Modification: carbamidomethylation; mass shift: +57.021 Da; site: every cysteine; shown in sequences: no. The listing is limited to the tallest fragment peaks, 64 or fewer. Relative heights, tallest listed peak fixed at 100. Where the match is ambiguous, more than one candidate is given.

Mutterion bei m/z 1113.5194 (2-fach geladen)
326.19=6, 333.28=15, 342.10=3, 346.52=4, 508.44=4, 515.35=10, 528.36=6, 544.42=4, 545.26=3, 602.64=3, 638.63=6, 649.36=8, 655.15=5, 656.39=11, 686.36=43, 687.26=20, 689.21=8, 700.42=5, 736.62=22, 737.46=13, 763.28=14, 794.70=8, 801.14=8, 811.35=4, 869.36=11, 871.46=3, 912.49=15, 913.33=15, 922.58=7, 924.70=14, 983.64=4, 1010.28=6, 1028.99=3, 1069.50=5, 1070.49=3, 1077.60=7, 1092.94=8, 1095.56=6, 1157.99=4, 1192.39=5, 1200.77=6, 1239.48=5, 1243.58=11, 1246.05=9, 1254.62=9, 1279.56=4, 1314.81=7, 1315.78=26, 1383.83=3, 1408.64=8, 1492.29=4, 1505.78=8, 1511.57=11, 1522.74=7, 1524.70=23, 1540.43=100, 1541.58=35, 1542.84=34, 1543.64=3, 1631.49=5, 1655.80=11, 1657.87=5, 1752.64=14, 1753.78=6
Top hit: [-17.0265]-QAYKPDPEASFSWSANTSTR
Probability: 99%
Close rivals: none in contention
Modifications: cyclisation to pyroglutamate on the N-terminus | Chemical formula: C98H140N26O34 | Calculated monoisotopic mass: 2225.0025 Da | Error: +9.8 ppm | Taxon: Escherichia coli | Neutral mass: 2225.024 Da
Ion assignments: y6 at 649.36, b6 at 686.36, b6 isotope at 687.26, b8 at 912.49, y8 at 922.58, b9 at 983.64, b10 at 1070.49, y11 at 1243.58, y14-H2O at 1522.74, y15 at 1655.80, y16 at 1752.64, y16 isotope at 1753.78

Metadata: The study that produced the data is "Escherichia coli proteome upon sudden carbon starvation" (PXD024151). Origin (species): Escherichia coli. Recorded for this sample: material: cells. Proteolysis was carried out with trypsin. For these measurements the instrument was LTQ Orbitrap Elite and fragmentation was done by CID. The fragment scans are low resolution (about ±0.5 m/z).